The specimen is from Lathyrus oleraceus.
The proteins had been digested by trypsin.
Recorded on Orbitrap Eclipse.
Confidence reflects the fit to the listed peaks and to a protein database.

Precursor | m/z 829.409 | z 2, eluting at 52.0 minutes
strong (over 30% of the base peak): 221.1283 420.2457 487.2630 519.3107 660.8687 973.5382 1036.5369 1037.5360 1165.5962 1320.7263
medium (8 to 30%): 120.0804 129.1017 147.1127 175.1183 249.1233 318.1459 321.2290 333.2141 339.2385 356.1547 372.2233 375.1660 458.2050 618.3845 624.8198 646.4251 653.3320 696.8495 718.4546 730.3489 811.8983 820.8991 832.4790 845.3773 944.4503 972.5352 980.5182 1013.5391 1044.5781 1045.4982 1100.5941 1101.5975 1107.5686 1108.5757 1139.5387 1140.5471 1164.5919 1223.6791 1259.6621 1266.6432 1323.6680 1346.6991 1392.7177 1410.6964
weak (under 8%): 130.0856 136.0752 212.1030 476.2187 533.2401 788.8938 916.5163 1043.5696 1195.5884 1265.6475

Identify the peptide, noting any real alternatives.
  TFSGTGAGM[Oxidation]DVVVSSVK [firm, 99%]

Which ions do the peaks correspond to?
mz,ion
147.1127,y1
333.2141,y3
420.2457,y4
519.3107,y5
618.3845,y6
832.4790,y8
1036.5369,y10
1107.5686,y11
1164.5919,y12
1265.6475,y13
249.1233,b2
129.1017,y1-H2O
130.0856,y1-NH3
972.5352,y10-CH4SO
1043.5696,y11-CH4SO
1100.5941,y12-CH4SO
318.1459,b3-H2O
375.1660,b4-H2O
476.2187,b5-H2O
533.2401,b6-H2O
221.1283,a2
820.8991,prec-NH3^2+
120.0804,immonium F
1266.6432,y13 M+1

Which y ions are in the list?
y1, y3, y4, y5, y6, y8, y10, y11, y12 and y13.